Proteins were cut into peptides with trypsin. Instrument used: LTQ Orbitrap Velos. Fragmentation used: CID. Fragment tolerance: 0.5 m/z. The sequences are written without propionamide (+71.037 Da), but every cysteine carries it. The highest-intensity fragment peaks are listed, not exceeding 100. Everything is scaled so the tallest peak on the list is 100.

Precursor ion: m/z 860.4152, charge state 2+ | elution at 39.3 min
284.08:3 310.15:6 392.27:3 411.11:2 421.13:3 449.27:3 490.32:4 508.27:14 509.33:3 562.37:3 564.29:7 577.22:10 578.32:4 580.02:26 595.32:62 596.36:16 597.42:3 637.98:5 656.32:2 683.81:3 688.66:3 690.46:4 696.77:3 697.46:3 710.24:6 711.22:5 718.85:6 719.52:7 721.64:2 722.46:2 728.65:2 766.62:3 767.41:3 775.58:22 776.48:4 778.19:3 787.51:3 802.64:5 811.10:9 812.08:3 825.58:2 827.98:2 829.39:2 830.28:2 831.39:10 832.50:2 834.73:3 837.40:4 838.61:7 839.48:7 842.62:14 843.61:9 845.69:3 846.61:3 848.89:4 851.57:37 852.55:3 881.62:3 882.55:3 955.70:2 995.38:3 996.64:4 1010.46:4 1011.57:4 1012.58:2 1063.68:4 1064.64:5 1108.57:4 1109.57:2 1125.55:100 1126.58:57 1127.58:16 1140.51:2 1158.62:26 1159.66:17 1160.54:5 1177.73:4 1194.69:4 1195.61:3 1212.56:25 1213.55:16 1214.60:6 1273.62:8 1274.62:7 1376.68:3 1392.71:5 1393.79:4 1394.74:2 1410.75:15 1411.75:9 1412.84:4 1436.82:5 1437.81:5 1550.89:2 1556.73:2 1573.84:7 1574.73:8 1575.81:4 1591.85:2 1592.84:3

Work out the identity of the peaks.
310.15 y2, 490.32 y4-H2O, 508.27 y4, 509.33 y4 iso1, 562.37 b5, 580.02 y9 2+, 595.32 y5, 596.36 y5 iso1, 697.46 a6, 718.85 y11 2+, 775.58 y12 2+, 811.10 y13 2+, 839.48 y7, 851.57 prec-H2O 2+, 881.62 b7, 1010.46 b8, 1108.57 b9-NH3, 1109.57 b9-NH3 iso1, 1125.55 b9, 1126.58 b9 iso1, 1140.51 y9-H2O, 1158.62 y9, 1159.66 y9 iso1, 1194.69 b10-H2O, 1212.56 b10, 1213.55 b10 iso1, 1273.62 y10, 1274.62 y10 iso1, 1392.71 b12-H2O, 1410.75 b12, 1411.75 b12 iso1, 1556.73 b13-NH3, 1573.84 b13, 1574.73 b13 iso1

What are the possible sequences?
VALYDYREDSPTYK [99%]

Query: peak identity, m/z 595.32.
You are looking at y5 at m/z 595.32, which corresponds to the last 5 residues (SPTYK), charge 1+.

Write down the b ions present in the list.
b5, b7, b8, b9, b10, b12 and b13.

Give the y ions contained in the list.
y2, y4, y5, y7, y9, y10, y11, y12 and y13.